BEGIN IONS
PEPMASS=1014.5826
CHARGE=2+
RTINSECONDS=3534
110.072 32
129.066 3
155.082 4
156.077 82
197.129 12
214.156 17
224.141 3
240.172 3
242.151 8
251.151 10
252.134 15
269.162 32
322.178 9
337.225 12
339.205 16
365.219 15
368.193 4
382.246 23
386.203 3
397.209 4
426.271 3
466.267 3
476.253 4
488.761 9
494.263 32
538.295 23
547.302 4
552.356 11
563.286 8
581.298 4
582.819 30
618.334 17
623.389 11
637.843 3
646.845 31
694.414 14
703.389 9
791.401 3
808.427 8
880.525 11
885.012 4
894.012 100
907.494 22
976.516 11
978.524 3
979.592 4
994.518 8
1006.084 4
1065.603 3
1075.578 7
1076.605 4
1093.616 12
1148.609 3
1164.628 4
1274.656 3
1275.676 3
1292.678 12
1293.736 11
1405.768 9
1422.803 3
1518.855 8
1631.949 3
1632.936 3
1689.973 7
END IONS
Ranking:
1) QLPPGLESLNVSVAAGILLH, secure
PTMs: none; Calculated mass: 2027.1415 Da; Intensity explained: 67%; Backbone bonds with an ion: 13 of 19; Protein match: rRNA methyltransferase 1, mitochondrial (MRM1, Q6IN84); Protein positions: 282-301; Organism: Homo sapiens; Precursor neutral mass: 2027.151 Da; Order taken from the database: Q1-L2, P4-L6, S8-L9, S12-V13, G16-I17
Explained peaks:
110.072	H immonium
129.066	int AG
155.082	int PG
156.077	y1
214.156	a2
224.141	b2-18
242.151	b2
251.151	y2-18
252.134	int PPG
269.162	y2
322.178	b3-17
339.205	b3
365.219	int LPPG
382.246	y3
397.209	int PGLE
476.253	b5-17
494.263	int PPGLE
552.356	y5
581.298	int PPGLES
623.389	y6
694.414	y7
703.389	y14-17(2+)
880.525	y9
885.012	y18-18(2+)
894.012	y18(2+)
979.592	y10
1006.084	prec-17(2+)
1076.605	y11-17
1093.616	y11
1148.609	b11
1293.736	y13
1405.768	b14
1422.803	y14
1518.855	y15-17
1689.973	y17

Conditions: Source species: Homo sapiens. Note that fragmentation was by HCD.